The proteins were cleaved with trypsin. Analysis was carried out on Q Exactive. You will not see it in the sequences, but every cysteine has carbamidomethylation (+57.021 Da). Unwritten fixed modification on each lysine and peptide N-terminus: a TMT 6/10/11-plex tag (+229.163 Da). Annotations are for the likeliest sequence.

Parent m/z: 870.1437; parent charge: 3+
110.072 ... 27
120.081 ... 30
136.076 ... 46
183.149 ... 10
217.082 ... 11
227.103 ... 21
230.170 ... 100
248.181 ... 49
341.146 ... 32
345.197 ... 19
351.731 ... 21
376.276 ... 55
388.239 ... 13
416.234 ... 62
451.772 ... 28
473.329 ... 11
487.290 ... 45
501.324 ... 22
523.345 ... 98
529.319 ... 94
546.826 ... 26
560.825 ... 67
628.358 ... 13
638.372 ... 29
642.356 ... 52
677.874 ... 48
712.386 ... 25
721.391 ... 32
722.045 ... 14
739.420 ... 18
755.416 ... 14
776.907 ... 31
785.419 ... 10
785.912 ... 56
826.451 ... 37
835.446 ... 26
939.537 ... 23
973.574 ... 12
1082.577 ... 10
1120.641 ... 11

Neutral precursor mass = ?
2607.409 Da, the result of (m/z minus 1.00728) times 3.

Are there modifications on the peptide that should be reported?
Yes, the peptide is modified: deamidation on N15.

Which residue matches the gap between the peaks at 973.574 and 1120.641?
Subtraction gives 147.067, which matches the residue mass of phenylalanine (F) (147.068).

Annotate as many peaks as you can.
{"120.081": "immonium F", "136.076": "immonium Y", "217.082": "internal SE", "230.170": "intact tag", "351.731": "b2++", "376.276": "y1", "451.772": "b4++", "487.290": "b5++", "523.345": "y2", "560.825": "b6++", "638.372": "y3", "642.356": "b7++", "677.874": "b8++", "712.386": "b9-H2O++", "721.391": "b9++", "739.420": "y4", "776.907": "b10-H2O++", "785.912": "b10++", "826.451": "y5", "835.446": "b11++", "939.537": "y6", "973.574": "b5", "1120.641": "b6"}

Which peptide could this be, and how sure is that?
KDAEAFYASEVLSTN(+0.98)FK (0.99)

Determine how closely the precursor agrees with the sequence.
The calculated m/z is 870.1420, so the error is +2.0 ppm.